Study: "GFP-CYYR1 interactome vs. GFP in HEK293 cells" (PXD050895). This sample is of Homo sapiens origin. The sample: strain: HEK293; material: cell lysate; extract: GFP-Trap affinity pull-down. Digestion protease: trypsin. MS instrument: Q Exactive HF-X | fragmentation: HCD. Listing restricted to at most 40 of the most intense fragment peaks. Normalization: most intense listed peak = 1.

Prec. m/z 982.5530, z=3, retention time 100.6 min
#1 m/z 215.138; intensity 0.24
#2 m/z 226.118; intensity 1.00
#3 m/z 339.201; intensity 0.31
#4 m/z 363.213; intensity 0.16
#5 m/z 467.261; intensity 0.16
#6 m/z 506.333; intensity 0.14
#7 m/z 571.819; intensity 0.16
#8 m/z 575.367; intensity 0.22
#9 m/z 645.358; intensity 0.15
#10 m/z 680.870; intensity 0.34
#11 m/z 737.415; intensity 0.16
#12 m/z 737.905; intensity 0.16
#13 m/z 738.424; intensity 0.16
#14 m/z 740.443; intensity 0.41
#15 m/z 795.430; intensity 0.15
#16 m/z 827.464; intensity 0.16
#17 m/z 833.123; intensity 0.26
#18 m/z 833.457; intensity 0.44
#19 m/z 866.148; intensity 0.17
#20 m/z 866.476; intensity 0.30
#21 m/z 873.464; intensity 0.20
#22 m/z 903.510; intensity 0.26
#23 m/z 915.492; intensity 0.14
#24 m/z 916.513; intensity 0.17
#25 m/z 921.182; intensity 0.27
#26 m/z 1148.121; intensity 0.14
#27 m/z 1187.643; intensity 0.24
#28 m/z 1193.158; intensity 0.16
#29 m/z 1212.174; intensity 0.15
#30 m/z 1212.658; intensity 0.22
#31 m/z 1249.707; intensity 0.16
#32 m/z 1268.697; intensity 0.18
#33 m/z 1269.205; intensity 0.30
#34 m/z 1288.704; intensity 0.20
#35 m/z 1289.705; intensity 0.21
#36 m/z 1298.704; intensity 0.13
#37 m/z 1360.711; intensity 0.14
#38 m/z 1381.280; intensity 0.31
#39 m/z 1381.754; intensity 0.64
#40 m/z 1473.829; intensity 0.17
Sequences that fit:
  AIPQLQGYLRSVFALTNGIYPHKLVF, 90%
Molecular formula: C141H217N35O34
Calculated monoisotopic mass: 2944.6327 Da
Explained intensity: 48%
Backbone bonds with an ion: 10 of 25
Taxon: Homo sapiens
Precursor neutral mass: 2944.637 Da
Identified fragments: 1381.754: b(25)-H2O++, 740.443: y(6), 339.201: internal IPQ, 1381.280: y(24)++, 1269.205: y(22)++ iso1, 921.182: y(24)+++, 903.510: y(7), 1187.643: y(10), 575.367: internal PHKLV, 1289.705: y(11) iso1, 1288.704: y(11), 1268.697: y(22)++, 1473.829: b(13), 737.415: b(13)++, 467.261: internal PQLQ, 363.213: internal PHK, 1212.174: y(21)++, 506.333: y(4), 1148.121: y(20)++